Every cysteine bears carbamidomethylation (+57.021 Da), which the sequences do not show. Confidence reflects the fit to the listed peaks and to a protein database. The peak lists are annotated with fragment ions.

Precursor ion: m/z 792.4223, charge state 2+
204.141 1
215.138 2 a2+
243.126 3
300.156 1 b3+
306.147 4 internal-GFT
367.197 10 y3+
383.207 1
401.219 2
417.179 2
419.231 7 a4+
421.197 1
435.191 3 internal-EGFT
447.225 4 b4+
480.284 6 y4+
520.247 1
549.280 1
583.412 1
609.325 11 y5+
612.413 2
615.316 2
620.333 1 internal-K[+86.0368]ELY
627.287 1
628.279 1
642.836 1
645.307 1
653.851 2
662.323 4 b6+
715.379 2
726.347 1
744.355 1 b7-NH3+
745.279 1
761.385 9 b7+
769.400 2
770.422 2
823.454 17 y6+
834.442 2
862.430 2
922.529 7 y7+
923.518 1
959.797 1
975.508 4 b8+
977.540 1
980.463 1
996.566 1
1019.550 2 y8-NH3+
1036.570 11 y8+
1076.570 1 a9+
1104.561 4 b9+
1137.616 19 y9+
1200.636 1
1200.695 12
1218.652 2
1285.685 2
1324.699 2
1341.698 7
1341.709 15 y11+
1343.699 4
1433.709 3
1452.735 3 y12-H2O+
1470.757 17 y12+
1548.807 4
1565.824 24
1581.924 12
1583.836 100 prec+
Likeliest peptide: IEGFTNVK[+86.0368]ELYGK (0.90)
Modified residues: hydroxyisobutyrylation on K8
Precursor error: +3.6 ppm
Cleavages seen: 10 of 12
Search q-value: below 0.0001
Protein: PDZ domain-containing protein GIPC1 (Gipc1, Q9Z0G0)
Species: Mus musculus
Order not shown by the fragments: Y11-K13

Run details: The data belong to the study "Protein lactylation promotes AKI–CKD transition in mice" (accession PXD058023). Species of origin: Mus musculus. Experimental condition: material: kidney. The digesting enzyme was trypsin. Note that the instrument was timsTOF Pro. Fragments with a clear isotope pattern were recalculated as singly charged ions.